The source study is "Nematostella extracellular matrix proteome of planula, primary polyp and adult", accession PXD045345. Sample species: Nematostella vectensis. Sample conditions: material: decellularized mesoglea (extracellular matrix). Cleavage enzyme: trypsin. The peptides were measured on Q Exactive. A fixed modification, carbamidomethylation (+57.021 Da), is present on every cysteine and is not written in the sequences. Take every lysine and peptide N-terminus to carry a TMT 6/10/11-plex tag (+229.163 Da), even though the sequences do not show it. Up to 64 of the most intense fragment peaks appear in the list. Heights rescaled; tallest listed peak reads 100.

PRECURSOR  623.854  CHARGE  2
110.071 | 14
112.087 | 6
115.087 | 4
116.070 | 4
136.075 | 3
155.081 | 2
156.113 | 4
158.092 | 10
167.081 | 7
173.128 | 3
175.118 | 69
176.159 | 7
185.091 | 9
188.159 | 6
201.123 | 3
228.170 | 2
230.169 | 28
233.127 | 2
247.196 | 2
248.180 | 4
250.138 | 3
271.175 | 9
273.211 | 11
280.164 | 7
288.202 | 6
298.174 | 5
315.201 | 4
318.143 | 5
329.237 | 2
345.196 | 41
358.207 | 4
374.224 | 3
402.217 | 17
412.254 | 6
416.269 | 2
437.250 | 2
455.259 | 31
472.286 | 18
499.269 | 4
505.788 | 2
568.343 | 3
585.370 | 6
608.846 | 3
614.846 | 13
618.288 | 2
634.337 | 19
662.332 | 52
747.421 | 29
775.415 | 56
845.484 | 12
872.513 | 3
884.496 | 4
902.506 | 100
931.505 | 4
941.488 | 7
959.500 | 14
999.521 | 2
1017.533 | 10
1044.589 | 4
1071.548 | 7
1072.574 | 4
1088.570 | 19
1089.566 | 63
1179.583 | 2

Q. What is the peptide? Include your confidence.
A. DGPYLPSLR [very strong]

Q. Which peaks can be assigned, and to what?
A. 175.118 [y1], 288.202 [y2], 472.286 [y4], 585.370 [y5], 845.484 [y7], 902.506 [y8], 345.196 [b1], 402.217 [b2], 499.269 [b3], 662.332 [b4], 775.415 [b5], 959.500 [b7], 1072.574 [b8], 158.092 [y1-NH3], 271.175 [y2-NH3], 358.207 [y3-NH3], 455.259 [y4-NH3], 568.343 [y5-NH3], 884.496 [y8-H2O], 941.488 [b7-H2O], 374.224 [a2], 634.337 [a4], 747.421 [a5], 931.505 [a7], 1044.589 [a8], 614.846 [precursor-H2O^2], 155.081 [int. GP], 167.081 [int. PS-H2O], 173.128 [int. SL-CO], 185.091 [int. PS], 201.123 [int. SL], 280.164 [int. LPS-H2O], 298.174 [int. LPS], 318.143 [int. GPY], 112.087 [imm R-NH3], 136.075 [imm Y], 230.169 [tag ion]

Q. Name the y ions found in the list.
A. y1, y2, y4, y5, y7 and y8.

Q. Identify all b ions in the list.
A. b1, b2, b3, b4, b5, b7 and b8.